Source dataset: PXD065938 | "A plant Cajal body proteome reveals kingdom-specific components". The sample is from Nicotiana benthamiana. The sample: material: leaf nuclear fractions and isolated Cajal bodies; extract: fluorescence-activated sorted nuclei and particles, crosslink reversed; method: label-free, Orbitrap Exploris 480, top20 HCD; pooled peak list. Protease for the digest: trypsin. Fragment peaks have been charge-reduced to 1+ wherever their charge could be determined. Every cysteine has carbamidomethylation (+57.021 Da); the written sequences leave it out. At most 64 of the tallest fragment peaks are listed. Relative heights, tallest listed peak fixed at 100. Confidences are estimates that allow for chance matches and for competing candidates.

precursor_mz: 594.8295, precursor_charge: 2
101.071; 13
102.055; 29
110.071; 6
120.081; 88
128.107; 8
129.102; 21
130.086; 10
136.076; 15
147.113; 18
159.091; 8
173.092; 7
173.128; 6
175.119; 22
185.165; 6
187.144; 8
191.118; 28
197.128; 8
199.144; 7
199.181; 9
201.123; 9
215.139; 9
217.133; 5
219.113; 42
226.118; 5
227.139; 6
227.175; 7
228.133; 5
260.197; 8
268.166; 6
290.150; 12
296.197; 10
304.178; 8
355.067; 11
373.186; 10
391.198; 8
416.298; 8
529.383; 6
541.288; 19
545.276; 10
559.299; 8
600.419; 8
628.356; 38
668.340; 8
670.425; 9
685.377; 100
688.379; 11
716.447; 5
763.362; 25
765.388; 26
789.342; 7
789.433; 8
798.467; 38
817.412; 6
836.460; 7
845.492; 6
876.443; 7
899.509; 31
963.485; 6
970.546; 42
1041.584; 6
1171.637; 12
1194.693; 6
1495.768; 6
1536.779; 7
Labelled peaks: y1 = 175.119, y5 = 628.356, y6 = 685.377, y7 = 798.467, y8 = 899.509, y9 = 970.546, y10 = 1041.584, b2 = 219.113, b3 = 290.150, b4 = 391.198, b4-H2O = 373.186, a2 = 191.118, internal AT = 173.092, internal TL-CO = 187.144, internal PV = 197.128, internal TL = 215.139, internal LGP = 268.166, F immonium = 120.081, W immonium = 159.091
Assignment: FAATLGPVAWR (confidence 0.99)
Theoretical neutral mass: 1187.6451 Da
Share of listed intensity explained: 54%
Cleavages seen: 7 of 10
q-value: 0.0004
Precursor neutral mass: 1187.644 Da